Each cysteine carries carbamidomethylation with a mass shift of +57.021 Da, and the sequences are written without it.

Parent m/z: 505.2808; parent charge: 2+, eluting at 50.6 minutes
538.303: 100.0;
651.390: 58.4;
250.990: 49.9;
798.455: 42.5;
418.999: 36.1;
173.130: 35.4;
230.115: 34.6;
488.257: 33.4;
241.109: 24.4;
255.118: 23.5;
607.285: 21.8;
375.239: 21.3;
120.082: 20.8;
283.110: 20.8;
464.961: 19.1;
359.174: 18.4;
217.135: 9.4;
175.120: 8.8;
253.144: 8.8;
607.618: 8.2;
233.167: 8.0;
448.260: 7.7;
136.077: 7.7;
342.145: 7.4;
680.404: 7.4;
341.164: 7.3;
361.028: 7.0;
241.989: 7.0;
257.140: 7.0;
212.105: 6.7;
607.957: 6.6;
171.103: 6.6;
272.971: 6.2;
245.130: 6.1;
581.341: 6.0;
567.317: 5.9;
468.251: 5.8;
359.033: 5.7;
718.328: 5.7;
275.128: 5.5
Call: NPFIYSLR
Est. probability: 70%
Not ruled out: NPFIYSIR, 30%
Neutral mass: 1008.547 Da
Annotation (top candidate):
538.303: 100.0 y4;
651.390: 58.4 y5;
250.990: 49.9 ?;
798.455: 42.5 y6;
418.999: 36.1 ?;
173.130: 35.4 ?;
230.115: 34.6 ?;
488.257: 33.4 ?;
241.109: 24.4 ?;
255.118: 23.5 ?;
607.285: 21.8 ?;
375.239: 21.3 y3;
120.082: 20.8 immonium F;
283.110: 20.8 ?;
464.961: 19.1 ?;
359.174: 18.4 b3;
217.135: 9.4 internal-PF-CO;
175.120: 8.8 y1;
253.144: 8.8 ?;
607.618: 8.2 ?;
233.167: 8.0 ?;
448.260: 7.7 y7^2+;
136.077: 7.7 immonium Y;
342.145: 7.4 b3-NH3;
680.404: 7.4 ?;
341.164: 7.3 b3-H2O;
361.028: 7.0 ?;
241.989: 7.0 ?;
257.140: 7.0 ?;
212.105: 6.7 b2;
607.957: 6.6 ?;
171.103: 6.6 ?;
272.971: 6.2 ?;
245.130: 6.1 internal-PF;
581.341: 6.0 ?;
567.317: 5.9 ?;
468.251: 5.8 ?;
359.033: 5.7 ?;
718.328: 5.7 ?;
275.128: 5.5 ?

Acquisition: The sample derives from Homo sapiens. Fragmentation was carried out by HCD.